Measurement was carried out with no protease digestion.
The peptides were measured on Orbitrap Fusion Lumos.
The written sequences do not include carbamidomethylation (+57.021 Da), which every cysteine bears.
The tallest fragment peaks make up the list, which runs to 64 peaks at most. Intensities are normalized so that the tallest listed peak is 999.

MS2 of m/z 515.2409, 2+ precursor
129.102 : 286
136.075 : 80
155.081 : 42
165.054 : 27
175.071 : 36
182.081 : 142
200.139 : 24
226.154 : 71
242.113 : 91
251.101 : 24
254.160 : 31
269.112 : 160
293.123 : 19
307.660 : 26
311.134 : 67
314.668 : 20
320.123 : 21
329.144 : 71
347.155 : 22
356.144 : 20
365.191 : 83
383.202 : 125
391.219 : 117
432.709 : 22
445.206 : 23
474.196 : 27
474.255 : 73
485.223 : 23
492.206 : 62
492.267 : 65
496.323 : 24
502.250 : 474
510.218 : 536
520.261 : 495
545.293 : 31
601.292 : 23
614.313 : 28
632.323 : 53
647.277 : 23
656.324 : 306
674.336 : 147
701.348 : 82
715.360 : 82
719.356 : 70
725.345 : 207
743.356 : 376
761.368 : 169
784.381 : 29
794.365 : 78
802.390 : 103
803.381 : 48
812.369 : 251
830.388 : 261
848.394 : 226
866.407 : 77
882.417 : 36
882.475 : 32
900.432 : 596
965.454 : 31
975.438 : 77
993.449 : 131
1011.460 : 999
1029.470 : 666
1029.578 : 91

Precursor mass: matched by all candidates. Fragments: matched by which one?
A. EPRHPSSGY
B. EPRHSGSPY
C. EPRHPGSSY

Choice C, EPRHPGSSY. Matched b and y ion counts: 8 for A, 8 for B and 12 for C.

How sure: confident, 99%
Interpreted peaks: 182.081 y1; 269.112 y2; 356.144 y3; 510.218 y5; 647.277 y6; 803.381 y7; 900.432 y8; 383.202 b3; 520.261 b4; 674.336 b6; 761.368 b7; 848.394 b8; 251.101 y2-H2O; 492.206 y5-H2O; 882.417 y8-H2O; 365.191 b3-H2O; 502.250 b4-H2O; 656.324 b6-H2O; 743.356 b7-H2O; 830.388 b8-H2O; 492.267 a4; 1029.470 precursor; 155.081 PG internal; 175.071 SS internal; 242.113 PGS internal; 254.160 PR internal; 329.144 PGSS internal; 391.219 PRH internal; 545.293 PRHPG internal; 632.323 PRHPGS internal; 136.075 imm(Y)